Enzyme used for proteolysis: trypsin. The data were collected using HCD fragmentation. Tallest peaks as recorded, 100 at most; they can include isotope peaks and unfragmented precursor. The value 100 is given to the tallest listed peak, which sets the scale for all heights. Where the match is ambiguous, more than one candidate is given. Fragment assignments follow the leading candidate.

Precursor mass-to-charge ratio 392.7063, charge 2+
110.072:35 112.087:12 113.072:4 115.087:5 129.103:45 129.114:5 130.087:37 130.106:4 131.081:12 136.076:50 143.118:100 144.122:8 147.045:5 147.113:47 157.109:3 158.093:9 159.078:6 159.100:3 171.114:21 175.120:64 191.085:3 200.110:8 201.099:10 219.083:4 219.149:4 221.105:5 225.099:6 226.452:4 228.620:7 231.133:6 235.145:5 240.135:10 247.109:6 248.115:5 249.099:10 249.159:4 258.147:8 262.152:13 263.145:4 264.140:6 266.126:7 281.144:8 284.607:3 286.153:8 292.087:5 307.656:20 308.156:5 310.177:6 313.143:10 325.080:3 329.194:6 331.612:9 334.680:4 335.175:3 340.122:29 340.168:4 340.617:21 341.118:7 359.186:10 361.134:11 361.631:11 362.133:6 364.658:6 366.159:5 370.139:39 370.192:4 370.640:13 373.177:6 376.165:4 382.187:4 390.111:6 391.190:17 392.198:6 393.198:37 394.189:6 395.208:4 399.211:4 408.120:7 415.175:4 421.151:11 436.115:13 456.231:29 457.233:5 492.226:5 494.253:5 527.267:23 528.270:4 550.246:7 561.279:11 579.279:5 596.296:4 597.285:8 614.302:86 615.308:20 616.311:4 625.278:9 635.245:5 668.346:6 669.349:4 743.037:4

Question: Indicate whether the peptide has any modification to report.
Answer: No reportable modification.

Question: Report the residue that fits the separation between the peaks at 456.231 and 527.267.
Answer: That is a gap of 71.036, so it matches alanine (A) (residue mass 71.037).

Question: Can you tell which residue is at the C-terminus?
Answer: The residue is arginine (R).

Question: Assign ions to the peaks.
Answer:
y1+	175.12
y2+	262.15
y3+	399.21
y4+	456.23
y4++	228.62
y5+	527.27
y5++	264.14
y6+	614.30
y6++	307.66
b2+	171.11
b3+	258.15
y1-H2O+	157.11
y1-NH3+	158.09
y3-NH3+	382.19
y6-H2O+	596.30
b3-H2O+	240.14
a2+	143.12
internal-SA-CO	131.08
internal-SA	159.08
internal-HS	225.10
internal-AGH	266.13
H immonium	110.07
R-NH3 immonium	112.09
R immonium	129.11
a2+ iso1	144.12
y6++ iso1	308.16
y4+ iso1	457.23
y5+ iso1	528.27
y6+ iso1	615.31
y6+ iso2	616.31

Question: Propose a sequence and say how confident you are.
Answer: GISAGHSR [near certain]